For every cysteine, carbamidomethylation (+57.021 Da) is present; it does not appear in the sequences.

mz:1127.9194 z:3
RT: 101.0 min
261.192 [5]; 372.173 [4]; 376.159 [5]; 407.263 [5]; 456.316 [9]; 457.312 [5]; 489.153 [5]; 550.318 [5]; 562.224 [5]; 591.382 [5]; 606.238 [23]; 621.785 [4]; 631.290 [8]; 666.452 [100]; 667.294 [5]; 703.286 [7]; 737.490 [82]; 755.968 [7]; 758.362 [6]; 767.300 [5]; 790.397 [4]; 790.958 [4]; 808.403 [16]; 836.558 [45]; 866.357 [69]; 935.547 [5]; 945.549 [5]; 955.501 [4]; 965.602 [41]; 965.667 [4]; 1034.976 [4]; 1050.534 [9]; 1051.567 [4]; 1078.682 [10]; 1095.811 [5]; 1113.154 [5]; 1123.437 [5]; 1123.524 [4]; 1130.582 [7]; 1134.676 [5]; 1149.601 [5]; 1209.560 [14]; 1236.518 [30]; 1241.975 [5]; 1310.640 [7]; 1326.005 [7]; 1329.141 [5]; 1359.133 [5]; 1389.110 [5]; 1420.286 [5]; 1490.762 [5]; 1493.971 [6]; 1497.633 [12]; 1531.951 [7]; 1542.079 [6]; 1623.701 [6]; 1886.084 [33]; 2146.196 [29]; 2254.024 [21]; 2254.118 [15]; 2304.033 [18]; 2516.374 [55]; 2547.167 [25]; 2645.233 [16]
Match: VEDFDPYPCLPYPPIIEEELEVAPLPVLK, 90%
PTMs: only the fixed ones
Chemical formula: C160H241N31O47S
Bonds covered: 12 of 28
Observed mass: 3380.736 Da
Fragment ions:
- 456.316: y(4)
- 666.452: y(6)
- 737.490: y(7)
- 836.558: y(8)
- 965.602: y(9)
- 1078.682: y(10)
- 1886.084: y(17)
- 2146.196: y(19)
- 2516.374: y(22)
- 606.238: b(5)
- 703.286: b(6)
- 866.357: b(7)
- 1123.437: b(9)
- 1236.518: b(10)
- 2304.033: b(19)
- 2645.233: b(22)
- 372.173: internal-IEE
- 407.263: internal-PLPV
- 550.318: internal-PPIIE
- 631.290: internal-PYPCL

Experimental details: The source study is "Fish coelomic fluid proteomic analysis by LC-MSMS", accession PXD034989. The sample was digested using trypsin. Mass spectrometer used: timsTOF Pro.